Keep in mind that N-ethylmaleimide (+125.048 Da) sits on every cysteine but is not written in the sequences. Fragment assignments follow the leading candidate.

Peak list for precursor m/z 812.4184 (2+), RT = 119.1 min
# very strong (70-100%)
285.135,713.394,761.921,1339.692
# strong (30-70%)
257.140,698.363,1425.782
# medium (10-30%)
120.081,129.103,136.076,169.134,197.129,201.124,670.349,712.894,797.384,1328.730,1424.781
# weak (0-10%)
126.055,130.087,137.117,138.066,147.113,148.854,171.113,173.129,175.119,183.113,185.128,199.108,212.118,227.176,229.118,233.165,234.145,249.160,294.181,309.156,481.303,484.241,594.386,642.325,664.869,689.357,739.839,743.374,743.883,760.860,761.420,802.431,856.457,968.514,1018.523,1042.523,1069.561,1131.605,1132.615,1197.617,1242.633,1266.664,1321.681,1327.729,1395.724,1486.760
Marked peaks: 147.113 [y1 +K]; 234.145 [y2 +S]; 484.241 [y4 +SY]; 1042.523 [y8]; 1242.633 [y10 +SI]; 1339.692 [y11 +P]; 670.349 [y11 2+]; 1486.760 [y12 +F]; 743.883 [y12 2+]; 285.135 [b2 +HF]; 129.103 [y1-H2O]; 130.087 [y1-NH3]; 1321.681 [y11-H2O]; 257.140 [a2]; 743.374 [internal PSINW[Dioxidation]L]; 120.081 [Imm-F]; 136.076 [Imm-Y]
Sequence: HFPSINW[Dioxidation]LISYSK - 85%
Elemental formula: C77H110N18O21; Monoisotopic mass: 1622.8093 Da; Precursor mass error: +8.0 ppm; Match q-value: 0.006

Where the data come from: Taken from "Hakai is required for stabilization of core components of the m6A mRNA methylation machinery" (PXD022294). Taxon: Drosophila melanogaster. Experimental condition: strain: S2R+; material: cells; silac mix: Hakai knockdown (heavy) vs lacZ control knockdown (light), forward. Protease used: trypsin. The mass spectrometer used was Q Exactive Plus, with HCD as the fragmentation method.